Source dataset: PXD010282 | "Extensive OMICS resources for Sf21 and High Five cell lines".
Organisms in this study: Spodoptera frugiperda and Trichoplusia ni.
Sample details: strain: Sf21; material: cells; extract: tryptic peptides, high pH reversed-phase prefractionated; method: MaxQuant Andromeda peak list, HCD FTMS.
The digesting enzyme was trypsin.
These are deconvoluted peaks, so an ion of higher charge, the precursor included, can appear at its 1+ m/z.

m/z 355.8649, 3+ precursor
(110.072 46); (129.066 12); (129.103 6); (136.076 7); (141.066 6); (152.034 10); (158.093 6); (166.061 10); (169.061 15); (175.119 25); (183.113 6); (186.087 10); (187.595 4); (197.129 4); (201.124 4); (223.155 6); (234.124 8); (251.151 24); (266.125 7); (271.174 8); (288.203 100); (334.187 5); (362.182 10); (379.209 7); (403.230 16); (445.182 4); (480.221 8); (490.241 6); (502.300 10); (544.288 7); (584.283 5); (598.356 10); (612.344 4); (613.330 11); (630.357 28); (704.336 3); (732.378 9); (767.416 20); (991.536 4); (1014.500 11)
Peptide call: GQLHQVDLR
Confidence: firm, 99%
Modified residues: none | Formula: C45H76N16O14 | Theoretical neutral mass: 1064.5727 Da | Mass error: +0.2 ppm | Bonds covered: 7 of 8 | Neutral mass: 1064.573 Da | Order taken from the database: G1-Q2
Fragment ions: y(1) at 175.119; y(2) at 288.203; y(3) at 403.230; y(4) at 502.300; y(5) at 630.357; y(6) at 767.416; b(2) at 186.087; y(5)-18 at 612.344; y(5)-17 at 613.330; y(8)-17 at 991.536; b(2)-17 at 169.061; a(2) at 158.093; a(3) at 271.174; internal-LH-28 at 223.155; internal-LH at 251.151; internal-HQ at 266.125; internal-QLH at 379.209; internal-HQVD at 480.221; H immonium at 110.072